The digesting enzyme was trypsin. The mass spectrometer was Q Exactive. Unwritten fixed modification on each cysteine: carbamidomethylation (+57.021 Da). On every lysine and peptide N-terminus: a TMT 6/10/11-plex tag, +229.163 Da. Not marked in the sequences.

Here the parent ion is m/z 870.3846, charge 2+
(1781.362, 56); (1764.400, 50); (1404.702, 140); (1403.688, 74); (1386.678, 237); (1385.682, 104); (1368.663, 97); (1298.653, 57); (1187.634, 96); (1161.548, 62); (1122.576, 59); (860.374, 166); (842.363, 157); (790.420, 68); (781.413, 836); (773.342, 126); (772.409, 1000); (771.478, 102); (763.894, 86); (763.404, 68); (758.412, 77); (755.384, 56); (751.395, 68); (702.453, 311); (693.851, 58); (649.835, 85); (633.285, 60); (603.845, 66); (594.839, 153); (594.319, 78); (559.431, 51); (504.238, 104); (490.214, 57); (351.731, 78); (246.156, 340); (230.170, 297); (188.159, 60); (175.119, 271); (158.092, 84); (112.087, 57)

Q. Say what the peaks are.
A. y1 = 175.119 | y2 = 246.156 | y4 = 504.238 | y5 = 633.285 | b2 = 702.453 | y1-NH3 = 158.092 | y7-H3PO4 = 773.342 | b3-H3PO4 = 771.478 | a1 = 559.431 | imm(R-NH3) = 112.087 | tag ion = 230.170

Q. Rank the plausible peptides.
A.
1. KDS[Phospho]AS[Phospho]EEEAR, 0.99

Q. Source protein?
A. Cell growth-regulating nucleolar protein (LYAR, Q9NX58), residues 256 to 265.

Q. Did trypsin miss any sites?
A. 1, namely after K1.

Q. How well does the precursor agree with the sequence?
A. Calculated m/z: 870.3864; error: -2.0 ppm.